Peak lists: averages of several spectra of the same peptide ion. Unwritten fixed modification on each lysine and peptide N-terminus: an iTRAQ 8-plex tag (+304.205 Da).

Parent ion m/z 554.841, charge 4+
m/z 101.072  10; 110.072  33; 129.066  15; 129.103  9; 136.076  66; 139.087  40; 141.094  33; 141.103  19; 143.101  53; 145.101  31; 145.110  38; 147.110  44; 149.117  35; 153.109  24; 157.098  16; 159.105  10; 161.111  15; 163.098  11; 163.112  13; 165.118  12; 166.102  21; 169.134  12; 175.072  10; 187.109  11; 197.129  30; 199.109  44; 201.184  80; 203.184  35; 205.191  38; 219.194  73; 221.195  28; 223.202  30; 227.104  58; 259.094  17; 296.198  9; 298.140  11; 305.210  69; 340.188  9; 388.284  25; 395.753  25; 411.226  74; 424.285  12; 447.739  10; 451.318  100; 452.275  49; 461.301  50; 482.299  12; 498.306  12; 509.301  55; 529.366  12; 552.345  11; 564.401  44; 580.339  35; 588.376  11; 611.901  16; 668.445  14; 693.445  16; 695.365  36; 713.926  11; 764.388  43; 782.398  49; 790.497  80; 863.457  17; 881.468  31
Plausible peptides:
- FGAN[+0.9840]SVLKPEIK (near certain)
PTMs: deamidation on N4; Chemical formula: C81[13C]21H170N23[15N]3O27; Calculated mass: 2215.3344 Da; Bonds covered: 10 of 11; From protein: Aerobic glycerol-3-phosphate dehydrogenase (glpD, P13035); Protein's organism: Escherichia coli; Residues the ladder does not order: F1-G2
Ions assigned:
m/z 101.072  10 ?; 110.072  33 ?; 129.066  15 ?; 129.103  9 ?; 136.076  66 ?; 139.087  40 ?; 141.094  33 ?; 141.103  19 ?; 143.101  53 ?; 145.101  31 ?; 145.110  38 ?; 147.110  44 ?; 149.117  35 ?; 153.109  24 ?; 157.098  16 ?; 159.105  10 ?; 161.111  15 ?; 163.098  11 ?; 163.112  13 ?; 165.118  12 ?; 166.102  21 ?; 169.134  12 ?; 175.072  10 ?; 187.109  11 ?; 197.129  30 ?; 199.109  44 ?; 201.184  80 ?; 203.184  35 ?; 205.191  38 ?; 219.194  73 ?; 221.195  28 ?; 223.202  30 ?; 227.104  58 ?; 259.094  17 ?; 296.198  9 ?; 298.140  11 ?; 305.210  69 cleaved tag; 340.188  9 internal PEI; 388.284  25 ?; 395.753  25 y4++; 411.226  74 ?; 424.285  12 a1; 447.739  10 ?; 451.318  100 y1; 452.275  49 ?; 461.301  50 ?; 482.299  12 ?; 498.306  12 ?; 509.301  55 b2; 529.366  12 ?; 552.345  11 a3; 564.401  44 y2; 580.339  35 b3; 588.376  11 ?; 611.901  16 y5++; 668.445  14 y6++; 693.445  16 y3; 695.365  36 b4; 713.926  11 b8++; 764.388  43 b5-H2O; 782.398  49 b5; 790.497  80 y4; 863.457  17 b6-H2O; 881.468  31 b6

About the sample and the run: Species of origin: Escherichia coli. Precursor fragmentation: HCD.